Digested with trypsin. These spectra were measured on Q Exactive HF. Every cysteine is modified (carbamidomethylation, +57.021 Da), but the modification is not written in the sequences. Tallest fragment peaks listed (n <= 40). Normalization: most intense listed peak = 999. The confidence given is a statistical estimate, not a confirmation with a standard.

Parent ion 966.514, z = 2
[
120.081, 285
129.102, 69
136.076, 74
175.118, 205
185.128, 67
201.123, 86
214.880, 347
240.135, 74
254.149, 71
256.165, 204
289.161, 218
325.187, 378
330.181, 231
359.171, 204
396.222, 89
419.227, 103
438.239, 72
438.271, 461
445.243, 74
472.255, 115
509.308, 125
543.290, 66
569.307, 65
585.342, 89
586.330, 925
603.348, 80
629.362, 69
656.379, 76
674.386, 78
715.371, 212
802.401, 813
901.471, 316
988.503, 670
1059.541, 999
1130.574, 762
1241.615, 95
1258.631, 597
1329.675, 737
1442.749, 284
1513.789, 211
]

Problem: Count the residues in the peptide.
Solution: Its length is 19 residues.

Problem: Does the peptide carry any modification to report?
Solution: No, none to report.

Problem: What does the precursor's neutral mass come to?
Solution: (m/z − 1.00728) × 2 = 1931.013 Da.

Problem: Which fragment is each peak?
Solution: 1059.541 (y10), 586.330 (y5), 802.401 (y7), 1130.574 (y11), 1329.675 (y13), 988.503 (y9), 1258.631 (y12), 901.471 (y8), 120.081 (F immonium), 1442.749 (y14), 330.181 (b3-H2O), 289.161 (y2), 715.371 (y6), 1513.789 (y15), 175.118 (y1), 256.165 (internal IAA), 472.255 (b5-H2O), 419.227 (b4), 1241.615 (y12-NH3), 585.342 (b6-H2O), 201.123 (internal SI), 603.348 (b6), 674.386 (b7), 656.379 (b7-H2O), 185.128 (internal IA), 569.307 (y5-NH3)

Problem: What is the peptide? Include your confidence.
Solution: FSIAALAQAASVSEPTVNR [almost certain]

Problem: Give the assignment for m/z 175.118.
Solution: The ion observed at m/z 175.118 is y1. It represents the last residue (R), charge 1+.

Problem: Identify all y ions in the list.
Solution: y1, y2, y5, y6, y7, y8, y9, y10, y11, y12, y13, y14 and y15.